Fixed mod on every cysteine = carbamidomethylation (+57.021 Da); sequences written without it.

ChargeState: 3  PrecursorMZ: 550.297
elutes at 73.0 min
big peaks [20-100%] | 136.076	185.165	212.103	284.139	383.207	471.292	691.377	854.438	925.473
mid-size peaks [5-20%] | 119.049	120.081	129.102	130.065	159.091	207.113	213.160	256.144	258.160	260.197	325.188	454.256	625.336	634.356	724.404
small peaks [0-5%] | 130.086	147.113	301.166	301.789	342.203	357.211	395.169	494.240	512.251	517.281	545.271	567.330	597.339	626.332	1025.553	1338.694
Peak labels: y1 +K 147.113; y2 +L 260.197; y4 +PN 471.292; y5 +Y 634.356; y6 +G 691.377; y7 +Y 854.438; y8 +A 925.473; b2 +IV 213.160; b3 +E 342.203; b5 +PW 625.336; b6 +V 724.404; y1-H2O 129.102; y1-NH3 130.086; y3-NH3 357.211; a2 185.165; a5 597.339; internal-PN 212.103; internal-PW-CO 256.144; internal-PW 284.139; internal-PNL 325.188; internal-PWV 383.207; internal-VEPW 512.251; imm Y 136.076; imm W 159.091
Peptide candidates:
1. IVEPWVAYGYPNLK (confidence 0.99)
Modifications: none | Elemental formula: C81H117N17O20 | Monoisotopic mass: 1647.8661 Da | Bonds covered: 10 of 13 | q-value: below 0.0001 | Precursor neutral mass: 1647.869 Da | Order not shown by the fragments: I1-V2, P4-W5, P11-N12

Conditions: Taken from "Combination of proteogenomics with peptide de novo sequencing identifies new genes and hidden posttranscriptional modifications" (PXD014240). Taxonomy: Sordaria macrospora. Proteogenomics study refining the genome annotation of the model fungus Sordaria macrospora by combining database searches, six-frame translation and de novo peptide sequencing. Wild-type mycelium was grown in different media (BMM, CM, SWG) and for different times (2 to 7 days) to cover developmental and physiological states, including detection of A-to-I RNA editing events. Proteolysis was carried out with trypsin.